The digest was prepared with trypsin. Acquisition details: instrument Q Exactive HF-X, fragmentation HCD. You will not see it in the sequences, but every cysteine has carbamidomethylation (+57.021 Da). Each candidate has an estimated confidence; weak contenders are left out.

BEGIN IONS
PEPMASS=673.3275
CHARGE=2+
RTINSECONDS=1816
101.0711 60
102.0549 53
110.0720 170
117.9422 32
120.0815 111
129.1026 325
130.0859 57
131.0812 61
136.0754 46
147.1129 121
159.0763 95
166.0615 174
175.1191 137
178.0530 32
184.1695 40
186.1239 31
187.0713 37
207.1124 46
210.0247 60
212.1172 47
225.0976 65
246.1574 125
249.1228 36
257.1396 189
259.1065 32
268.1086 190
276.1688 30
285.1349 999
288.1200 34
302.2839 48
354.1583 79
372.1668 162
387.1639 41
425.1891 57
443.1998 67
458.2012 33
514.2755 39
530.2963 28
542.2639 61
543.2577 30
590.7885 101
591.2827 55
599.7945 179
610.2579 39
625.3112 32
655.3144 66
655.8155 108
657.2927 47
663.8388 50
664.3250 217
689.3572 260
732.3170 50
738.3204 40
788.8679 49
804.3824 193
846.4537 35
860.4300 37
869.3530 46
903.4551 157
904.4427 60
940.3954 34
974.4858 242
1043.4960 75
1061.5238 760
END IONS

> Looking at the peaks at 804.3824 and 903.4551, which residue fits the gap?
The residue mass of valine (V) is 99.0684, which matches the gap of 99.0727.

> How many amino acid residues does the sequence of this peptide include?
Number of residues: 13.

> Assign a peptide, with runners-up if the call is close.
FHSAVDGSAVEAR (99%)

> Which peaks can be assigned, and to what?
285.13 b2, 1061.52 y11, 689.36 y7, 974.49 y10, 664.33 prec-H2O++, 804.38 y8, 257.14 a2, 599.79 y12++, 110.07 immonium H, 372.17 b3, 903.46 y9, 175.12 y1, 246.16 y2, 120.08 immonium F, 590.79 y12-H2O++, 159.08 internal-SA, 354.16 b3-H2O, 443.20 b4, 225.10 internal-HS, 131.08 internal-SA-CO, 425.19 b4-H2O, 591.28 y12-NH3++, 102.05 immonium E, 657.29 b6

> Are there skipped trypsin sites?
There are none.

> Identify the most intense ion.
m/z 285.1349 is assigned as b2, that is, the first 2 residues (FH), charge 1+.